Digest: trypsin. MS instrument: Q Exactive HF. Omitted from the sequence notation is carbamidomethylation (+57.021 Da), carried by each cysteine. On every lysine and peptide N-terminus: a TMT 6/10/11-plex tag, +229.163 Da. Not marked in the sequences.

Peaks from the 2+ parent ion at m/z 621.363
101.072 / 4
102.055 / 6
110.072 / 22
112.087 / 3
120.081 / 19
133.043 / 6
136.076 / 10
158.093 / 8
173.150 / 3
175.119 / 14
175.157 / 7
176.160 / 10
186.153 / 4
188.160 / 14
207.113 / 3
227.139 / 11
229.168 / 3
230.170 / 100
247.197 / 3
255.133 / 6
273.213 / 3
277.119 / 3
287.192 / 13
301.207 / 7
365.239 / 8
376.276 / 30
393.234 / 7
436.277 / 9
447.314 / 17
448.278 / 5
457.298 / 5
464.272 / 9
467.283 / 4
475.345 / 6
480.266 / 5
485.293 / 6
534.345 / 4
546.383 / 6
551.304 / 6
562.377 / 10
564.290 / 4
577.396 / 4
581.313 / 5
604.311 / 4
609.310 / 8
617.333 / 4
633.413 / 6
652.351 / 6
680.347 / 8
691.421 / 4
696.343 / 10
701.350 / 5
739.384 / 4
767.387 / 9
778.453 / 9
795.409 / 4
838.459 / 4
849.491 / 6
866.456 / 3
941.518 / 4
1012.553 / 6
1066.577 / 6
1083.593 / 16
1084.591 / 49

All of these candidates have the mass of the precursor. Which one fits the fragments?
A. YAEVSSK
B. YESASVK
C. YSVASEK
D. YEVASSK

Choice B (YESASVK). Matched fragment ions of the b and y series: 6 for A, 8 for B, 5 for C and 4 for D.

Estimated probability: 98%
Assigned peaks: 102.06 [Imm-E], 136.08 [Imm-Y], 230.17 [cleaved tag], 365.24 [a1+], 376.28 [y1+], 393.23 [b1+], 475.35 [y2+], 562.38 [y3+], 581.31 [a3+], 609.31 [b3+], 633.41 [y4+], 652.35 [a4+], 680.35 [b4+], 849.49 [y6+]